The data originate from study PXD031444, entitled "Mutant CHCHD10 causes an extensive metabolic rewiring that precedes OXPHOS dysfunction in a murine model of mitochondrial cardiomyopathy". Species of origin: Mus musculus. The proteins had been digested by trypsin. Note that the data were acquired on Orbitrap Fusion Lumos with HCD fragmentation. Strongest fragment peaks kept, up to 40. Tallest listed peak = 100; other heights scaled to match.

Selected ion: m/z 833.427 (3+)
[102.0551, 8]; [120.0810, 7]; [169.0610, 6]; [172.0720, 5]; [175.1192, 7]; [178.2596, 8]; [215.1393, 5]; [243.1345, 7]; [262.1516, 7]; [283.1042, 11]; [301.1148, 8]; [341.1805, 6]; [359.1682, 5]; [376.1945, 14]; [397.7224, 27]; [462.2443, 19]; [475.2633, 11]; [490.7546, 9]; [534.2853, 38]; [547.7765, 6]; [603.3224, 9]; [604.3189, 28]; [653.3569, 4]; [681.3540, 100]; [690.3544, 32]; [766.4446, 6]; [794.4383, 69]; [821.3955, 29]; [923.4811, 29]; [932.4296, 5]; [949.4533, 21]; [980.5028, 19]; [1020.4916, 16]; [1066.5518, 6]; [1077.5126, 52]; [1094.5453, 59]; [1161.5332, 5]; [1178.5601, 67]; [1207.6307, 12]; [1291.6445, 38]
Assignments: imm(E) at 102.0551 | imm(F) at 120.0810 | internal-GN at 172.0720 | y1 at 175.1192 | internal-IT at 215.1393 | internal-LE at 243.1345 | y2 at 262.1516 | internal-EGN-18 at 283.1042 | internal-EGN at 301.1148 | y3-17 at 359.1682 | y3 at 376.1945 | y4 at 475.2633 | b3 at 534.2853 | y5 at 603.3224 | a4 at 653.3569 | b4 at 681.3540 | y6 at 690.3544 | a5 at 766.4446 | b5 at 794.4383 | y7 at 821.3955 | b6 at 923.4811 | y8-17 at 932.4296 | y8 at 949.4533 | b7 at 980.5028 | y9 at 1020.4916 | a8 at 1066.5518 | y10 at 1077.5126 | b8 at 1094.5453 | y11-17 at 1161.5332 | y11 at 1178.5601 | b9 at 1207.6307 | y12 at 1291.6445
Peptide: [TMTpro]-GGDFLEGNIITGAQMSQVNSR (high, 99%)
Calculated monoisotopic mass: 2497.2556 Da
Neutral mass: 2497.259 Da
Residues the ladder does not order: G1-D3